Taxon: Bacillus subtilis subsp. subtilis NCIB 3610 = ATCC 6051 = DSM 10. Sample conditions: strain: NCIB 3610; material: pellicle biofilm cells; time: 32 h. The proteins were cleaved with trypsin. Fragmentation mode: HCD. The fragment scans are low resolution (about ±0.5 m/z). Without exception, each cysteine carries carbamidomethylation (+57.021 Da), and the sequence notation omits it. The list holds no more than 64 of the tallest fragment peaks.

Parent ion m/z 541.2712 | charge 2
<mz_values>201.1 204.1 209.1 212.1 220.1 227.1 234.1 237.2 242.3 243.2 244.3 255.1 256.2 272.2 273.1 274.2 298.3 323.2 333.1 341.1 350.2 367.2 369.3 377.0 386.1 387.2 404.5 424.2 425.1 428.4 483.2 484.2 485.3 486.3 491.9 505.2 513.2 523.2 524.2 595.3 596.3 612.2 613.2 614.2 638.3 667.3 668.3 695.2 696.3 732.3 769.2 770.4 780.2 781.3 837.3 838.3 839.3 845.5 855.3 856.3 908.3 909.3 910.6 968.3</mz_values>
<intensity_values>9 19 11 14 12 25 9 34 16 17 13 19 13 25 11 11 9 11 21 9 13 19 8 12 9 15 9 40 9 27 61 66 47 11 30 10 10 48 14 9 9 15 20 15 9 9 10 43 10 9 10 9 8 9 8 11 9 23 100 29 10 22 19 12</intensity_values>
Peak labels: 204.1 y2, 367.2 y3, 424.2 y4, 523.2 y5, 638.3 y6, 695.2 y7, 855.3 y8, 968.3 y9, 227.1 b2, 387.2 b3, 838.3 y8-NH3, 209.1 b2-H2O, 425.1 y4 M+1, 524.2 y5 M+1, 696.3 y7 M+1, 856.3 y8 M+1
Best match: LLCGDVGYGK
Confidence: 0.99
Not ruled out: none in contention
Modified residues: only the fixed ones
Error: +0.4 ppm
Intensity explained: 34%
Bonds covered: 8 of 9
Protein's organism: Bacillus subtilis
Order taken from the database: G9-K10